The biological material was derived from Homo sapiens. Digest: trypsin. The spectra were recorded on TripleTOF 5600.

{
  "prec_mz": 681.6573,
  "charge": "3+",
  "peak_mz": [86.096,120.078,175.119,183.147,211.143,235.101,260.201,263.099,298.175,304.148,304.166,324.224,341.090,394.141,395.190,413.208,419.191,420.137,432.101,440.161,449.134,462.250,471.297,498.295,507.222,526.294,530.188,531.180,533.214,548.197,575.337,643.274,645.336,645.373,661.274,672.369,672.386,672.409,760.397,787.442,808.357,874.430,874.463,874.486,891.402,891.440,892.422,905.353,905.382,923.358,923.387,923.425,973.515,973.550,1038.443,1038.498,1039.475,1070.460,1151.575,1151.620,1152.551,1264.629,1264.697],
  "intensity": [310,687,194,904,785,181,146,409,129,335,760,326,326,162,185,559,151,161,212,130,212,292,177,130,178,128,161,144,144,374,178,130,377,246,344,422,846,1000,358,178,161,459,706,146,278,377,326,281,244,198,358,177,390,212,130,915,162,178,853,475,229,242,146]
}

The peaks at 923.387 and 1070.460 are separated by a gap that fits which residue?
A gap of 147.073 fits phenylalanine (F), residue mass 147.068.

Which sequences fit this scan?
* QC(+57.02)C(+57.02)VLFDFVSDPLSDLK, 99%

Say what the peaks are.
86.096 L/I immonium | 120.078 F immonium | 260.201 y2+ | 413.208 internal-SDPL | 420.137 internal-C(+57.02)C(+57.02)V | 432.101 b3-NH3+ | 449.134 b3+ | 462.250 y4+ | 526.294 internal-PLSDL | 530.188 b4-H2O+ | 531.180 b4-NH3+ | 548.197 b4+ | 575.337 y5+ | 643.274 b5-H2O+ | 661.274 b5+ | 672.386 y6+ | 808.357 b6+ | 874.463 y8+ | 905.353 b7-H2O+ | 923.387 b7+ | 973.515 y9+ | 1070.460 b8+

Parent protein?
Serine/threonine-protein phosphatase 2A 56 kDa regulatory subunit delta isoform (PPP2R5D, Q14738), residues 124 to 140 (not unique: other genes encoding it, 1).